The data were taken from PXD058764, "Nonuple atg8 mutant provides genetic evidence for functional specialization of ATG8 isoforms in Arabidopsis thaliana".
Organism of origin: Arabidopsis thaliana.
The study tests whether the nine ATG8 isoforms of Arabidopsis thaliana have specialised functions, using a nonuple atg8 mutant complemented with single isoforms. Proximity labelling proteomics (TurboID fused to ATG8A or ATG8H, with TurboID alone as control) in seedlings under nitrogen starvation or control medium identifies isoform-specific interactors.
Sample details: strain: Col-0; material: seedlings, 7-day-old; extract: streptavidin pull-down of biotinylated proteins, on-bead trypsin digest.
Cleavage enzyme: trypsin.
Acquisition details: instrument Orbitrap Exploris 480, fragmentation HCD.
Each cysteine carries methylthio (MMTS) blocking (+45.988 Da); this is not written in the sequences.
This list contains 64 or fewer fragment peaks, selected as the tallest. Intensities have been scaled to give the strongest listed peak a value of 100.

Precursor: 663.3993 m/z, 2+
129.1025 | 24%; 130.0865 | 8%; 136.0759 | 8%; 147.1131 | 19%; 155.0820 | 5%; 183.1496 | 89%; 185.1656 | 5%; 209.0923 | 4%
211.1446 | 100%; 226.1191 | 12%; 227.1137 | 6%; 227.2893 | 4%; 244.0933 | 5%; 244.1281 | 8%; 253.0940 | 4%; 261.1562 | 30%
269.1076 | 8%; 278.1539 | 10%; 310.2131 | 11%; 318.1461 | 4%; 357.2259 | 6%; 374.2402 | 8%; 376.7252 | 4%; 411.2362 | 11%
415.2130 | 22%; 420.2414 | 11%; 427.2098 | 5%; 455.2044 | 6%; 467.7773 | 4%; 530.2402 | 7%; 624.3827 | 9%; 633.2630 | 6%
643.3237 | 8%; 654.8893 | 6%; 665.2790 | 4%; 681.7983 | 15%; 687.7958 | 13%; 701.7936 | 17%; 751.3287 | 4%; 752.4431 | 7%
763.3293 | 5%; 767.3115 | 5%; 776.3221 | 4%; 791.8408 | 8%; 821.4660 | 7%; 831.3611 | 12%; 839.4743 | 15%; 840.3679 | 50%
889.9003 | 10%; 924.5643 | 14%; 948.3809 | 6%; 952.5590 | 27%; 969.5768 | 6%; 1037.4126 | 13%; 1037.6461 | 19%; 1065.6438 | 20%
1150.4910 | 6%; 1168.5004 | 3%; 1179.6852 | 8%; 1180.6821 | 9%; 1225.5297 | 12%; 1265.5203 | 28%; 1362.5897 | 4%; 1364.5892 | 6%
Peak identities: y2 261.1562, b9 952.5590, y1-H2O 129.1025, b10 1065.6438, a10 1037.6461, y1 147.1131, b8 839.4743, a9 924.5643, b8-H2O++ 411.2362, b8++ 420.2414, b11 isotope 1180.6821, b6 624.3827, b11 1179.6852, y1-NH3 130.0865, y2-NH3 244.1281, y3 374.2402, b8-H2O 821.4660, b7 752.4431, y9 969.5768, b2-NH3 227.1137, parent-NH3++ 654.8893, b3 357.2259, b7++ 376.7252, b9-H2O++ 467.7773
Putative peptide: SRIPGIQSLINK - 99%
Formula: C58H104N18O17 | Calculated monoisotopic mass: 1324.7827 Da | Mass error: +1.0 ppm | Explained intensity: 34% | Bonds covered: 7 of 11 | Neutral mass: 1324.784 Da | Residues whose order the peaks leave open: S1-I3, P4-I6